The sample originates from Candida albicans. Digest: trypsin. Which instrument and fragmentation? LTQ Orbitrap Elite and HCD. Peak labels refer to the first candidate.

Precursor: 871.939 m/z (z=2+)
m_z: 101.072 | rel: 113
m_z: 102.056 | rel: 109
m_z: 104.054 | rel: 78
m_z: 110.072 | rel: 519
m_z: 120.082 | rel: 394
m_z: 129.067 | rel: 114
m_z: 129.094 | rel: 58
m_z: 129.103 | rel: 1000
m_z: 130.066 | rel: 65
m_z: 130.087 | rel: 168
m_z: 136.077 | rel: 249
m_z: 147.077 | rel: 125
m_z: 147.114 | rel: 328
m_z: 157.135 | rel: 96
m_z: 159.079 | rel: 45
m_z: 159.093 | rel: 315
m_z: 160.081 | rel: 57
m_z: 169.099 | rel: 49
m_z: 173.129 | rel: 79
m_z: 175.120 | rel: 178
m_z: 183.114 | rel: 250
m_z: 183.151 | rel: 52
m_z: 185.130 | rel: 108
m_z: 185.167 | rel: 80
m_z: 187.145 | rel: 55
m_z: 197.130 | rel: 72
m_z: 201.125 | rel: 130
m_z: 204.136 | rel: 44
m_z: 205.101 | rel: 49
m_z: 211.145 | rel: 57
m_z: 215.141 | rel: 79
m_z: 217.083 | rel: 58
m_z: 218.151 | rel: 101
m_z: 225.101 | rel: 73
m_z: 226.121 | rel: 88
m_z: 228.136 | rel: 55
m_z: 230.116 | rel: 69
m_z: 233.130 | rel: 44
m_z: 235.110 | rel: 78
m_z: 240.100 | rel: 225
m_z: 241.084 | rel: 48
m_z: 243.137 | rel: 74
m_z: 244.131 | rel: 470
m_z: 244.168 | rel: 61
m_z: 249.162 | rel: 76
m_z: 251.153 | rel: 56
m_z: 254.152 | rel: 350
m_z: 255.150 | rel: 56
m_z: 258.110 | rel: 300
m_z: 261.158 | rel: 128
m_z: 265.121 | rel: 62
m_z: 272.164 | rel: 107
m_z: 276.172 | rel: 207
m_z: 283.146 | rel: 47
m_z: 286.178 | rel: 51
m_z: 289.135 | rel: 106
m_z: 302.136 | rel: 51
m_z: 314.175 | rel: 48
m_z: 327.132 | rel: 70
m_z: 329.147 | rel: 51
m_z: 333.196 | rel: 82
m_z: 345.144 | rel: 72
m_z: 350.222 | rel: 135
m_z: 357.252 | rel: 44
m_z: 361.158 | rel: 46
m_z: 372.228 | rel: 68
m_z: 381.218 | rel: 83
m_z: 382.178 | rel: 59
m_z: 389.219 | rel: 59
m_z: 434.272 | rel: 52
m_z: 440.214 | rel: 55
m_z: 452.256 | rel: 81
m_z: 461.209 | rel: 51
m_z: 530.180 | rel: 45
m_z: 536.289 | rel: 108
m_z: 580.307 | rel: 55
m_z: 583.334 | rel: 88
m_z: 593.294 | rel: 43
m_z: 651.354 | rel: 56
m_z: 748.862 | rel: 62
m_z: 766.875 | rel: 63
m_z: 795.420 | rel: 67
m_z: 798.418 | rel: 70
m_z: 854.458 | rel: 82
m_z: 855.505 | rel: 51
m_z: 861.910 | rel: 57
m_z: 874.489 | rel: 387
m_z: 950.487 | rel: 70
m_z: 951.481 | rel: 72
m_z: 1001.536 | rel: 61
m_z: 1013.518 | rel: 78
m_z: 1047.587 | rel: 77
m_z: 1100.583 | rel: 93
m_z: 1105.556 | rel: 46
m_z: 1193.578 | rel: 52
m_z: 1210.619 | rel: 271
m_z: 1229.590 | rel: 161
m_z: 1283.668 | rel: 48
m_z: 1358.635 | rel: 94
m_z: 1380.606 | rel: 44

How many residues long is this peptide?
It has 16 residues.

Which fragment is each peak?
Imm-Q at 101.072 | Imm-E at 102.056 | Imm-F at 120.082 | y1-H2O at 129.103 | y1-NH3 at 130.087 | Imm-Y at 136.077 | y1 at 147.114 | a2 at 173.129 | b2-H2O at 183.114 | b2 at 201.125 | y2 at 218.151 | a3 at 244.168 | b3-H2O at 254.152 | b3 at 272.164 | TAL internal at 286.178 | ALE internal at 314.175 | ESQ-H2O internal at 327.132 | ESQ internal at 345.144 | y3 at 381.218 | y4 at 452.256 | y5 at 580.307 | y6 at 651.354 | y7 at 798.418 | y9 at 1013.518 | y11 at 1229.590 | y12 at 1358.635

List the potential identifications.
#1 VTALESESQFAQAYAK (prob. 99%)

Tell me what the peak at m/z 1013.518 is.
You are looking at y9 at m/z 1013.518, which corresponds to the last 9 residues (SQFAQAYAK), charge 1+.

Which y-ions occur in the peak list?
y1, y2, y3, y4, y5, y6, y7, y9, y11 and y12.

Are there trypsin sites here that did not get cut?
Zero.

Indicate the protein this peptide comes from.
Citrate synthase (CIT1, A0A1D8PSH3), residues 171 to 186.